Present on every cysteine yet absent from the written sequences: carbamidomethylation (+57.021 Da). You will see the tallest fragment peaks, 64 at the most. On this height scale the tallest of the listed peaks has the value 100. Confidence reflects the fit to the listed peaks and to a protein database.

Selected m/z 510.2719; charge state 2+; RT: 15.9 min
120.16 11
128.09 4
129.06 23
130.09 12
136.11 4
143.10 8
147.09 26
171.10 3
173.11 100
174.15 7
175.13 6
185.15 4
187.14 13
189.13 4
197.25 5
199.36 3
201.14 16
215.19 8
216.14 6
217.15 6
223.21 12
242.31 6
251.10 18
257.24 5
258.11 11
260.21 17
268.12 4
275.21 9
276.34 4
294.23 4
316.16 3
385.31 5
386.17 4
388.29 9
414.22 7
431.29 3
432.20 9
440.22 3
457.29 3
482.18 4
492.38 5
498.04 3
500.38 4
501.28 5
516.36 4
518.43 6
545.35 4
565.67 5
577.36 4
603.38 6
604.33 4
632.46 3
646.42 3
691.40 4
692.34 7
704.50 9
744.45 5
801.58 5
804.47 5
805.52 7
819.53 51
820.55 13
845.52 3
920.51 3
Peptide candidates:
* SIDTSQIQK (secure, 99%)
Mods: none
Theoretical neutral mass: 1018.5295 Da
Intensity explained: 50%
Cleavages seen: 7 of 8
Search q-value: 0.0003
Source protein: Alanine--tRNA ligase (alaS, P57483)
Location: 603-611
Explained peaks: 129.06: y1-18, 147.09: y1, 173.11: a2, 201.14: b2, 257.24: y2-18, 258.11: y2-17, 275.21: y2, 316.16: b3, 388.29: y3, 516.36: y4, 603.38: y5, 632.46: b6, 704.50: y6, 819.53: y7, 820.55: y7 iso1

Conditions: The sample was sourced from Buchnera aphidicola str. APS (Acyrthosiphon pisum). Sample conditions: strain: APS (symbiont of Acyrthosiphon pisum); material: Buchnera cells isolated from pea aphids; host: Acyrthosiphon pisum line LSR1, 4th instar. Enzymatic digestion was performed using trypsin. MS/MS acquired on Orbitrap Fusion. Fragment masses are of low resolution, good to about 0.5 m/z.